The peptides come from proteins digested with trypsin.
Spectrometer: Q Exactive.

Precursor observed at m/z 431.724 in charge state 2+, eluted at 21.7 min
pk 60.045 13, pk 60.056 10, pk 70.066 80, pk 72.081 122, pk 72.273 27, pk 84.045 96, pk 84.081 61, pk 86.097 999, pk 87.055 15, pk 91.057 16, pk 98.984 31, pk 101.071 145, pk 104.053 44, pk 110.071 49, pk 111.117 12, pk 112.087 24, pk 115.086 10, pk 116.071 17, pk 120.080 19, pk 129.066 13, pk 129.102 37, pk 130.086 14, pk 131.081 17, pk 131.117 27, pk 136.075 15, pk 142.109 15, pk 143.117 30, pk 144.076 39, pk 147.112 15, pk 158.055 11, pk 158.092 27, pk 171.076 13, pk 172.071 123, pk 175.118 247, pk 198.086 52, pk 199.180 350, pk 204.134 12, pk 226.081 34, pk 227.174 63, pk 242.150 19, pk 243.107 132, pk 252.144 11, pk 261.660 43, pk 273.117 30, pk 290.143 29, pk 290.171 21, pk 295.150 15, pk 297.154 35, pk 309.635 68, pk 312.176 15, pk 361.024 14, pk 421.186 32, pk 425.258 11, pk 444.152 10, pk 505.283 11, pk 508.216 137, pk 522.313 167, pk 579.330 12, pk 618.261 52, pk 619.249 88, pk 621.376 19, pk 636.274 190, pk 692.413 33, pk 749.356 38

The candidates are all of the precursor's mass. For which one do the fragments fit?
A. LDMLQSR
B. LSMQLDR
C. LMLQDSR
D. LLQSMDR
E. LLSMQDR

Best fit: D
Ion types: b and y; matched: 2 for A, 3 for B, 2 for C, 7 for D and 5 for E.

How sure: 99%
Assigned peaks:
  86.097 immonium L/I
  199.180 a2
  175.118 y1
  636.274 y5
  101.071 immonium Q
  508.216 y4
  84.045 immonium Q-NH3
  619.249 y5-NH3
  309.635 y5-H2O++
  227.174 b2
  618.261 y5-H2O
  104.053 immonium M
  749.356 y6
  421.186 y3
  273.117 y2-NH3
  290.143 y2
  158.092 y1-NH3
  112.087 immonium R-NH3
  242.150 int LQ
  60.045 immonium S